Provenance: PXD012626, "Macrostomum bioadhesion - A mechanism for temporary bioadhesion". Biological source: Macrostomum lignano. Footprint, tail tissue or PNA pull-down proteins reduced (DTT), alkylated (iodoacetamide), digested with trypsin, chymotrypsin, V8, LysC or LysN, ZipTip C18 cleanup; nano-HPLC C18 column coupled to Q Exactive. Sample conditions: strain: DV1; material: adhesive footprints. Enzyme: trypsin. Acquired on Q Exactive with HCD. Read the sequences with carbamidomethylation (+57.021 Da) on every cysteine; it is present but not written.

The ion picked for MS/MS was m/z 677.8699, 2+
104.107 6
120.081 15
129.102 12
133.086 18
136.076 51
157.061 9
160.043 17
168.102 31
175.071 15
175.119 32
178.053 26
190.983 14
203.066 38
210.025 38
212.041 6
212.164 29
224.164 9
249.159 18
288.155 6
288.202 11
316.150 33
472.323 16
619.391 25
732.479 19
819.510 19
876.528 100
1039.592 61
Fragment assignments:
* 175.12 = y1 +R
* 288.20 = y2 +L
* 472.32 = y4 +AL
* 619.39 = y5 +F
* 732.48 = y6 +L
* 819.51 = y7 +S
* 876.53 = y8 +G
* 1039.59 = y9 +Y
* 203.07 = b2 +SD
* 316.15 = b3 +L
* 175.07 = a2
* 288.16 = a3
* 120.08 = imm(F)
* 136.08 = imm(Y)
Suggested sequence: SDLYGSLFALLR 99%
Monoisotopic mass: 1353.7293 Da
Explained intensity: 65%
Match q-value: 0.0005
Measured neutral mass: 1353.725 Da
Residues the ladder does not order: S1-D2, A9-L10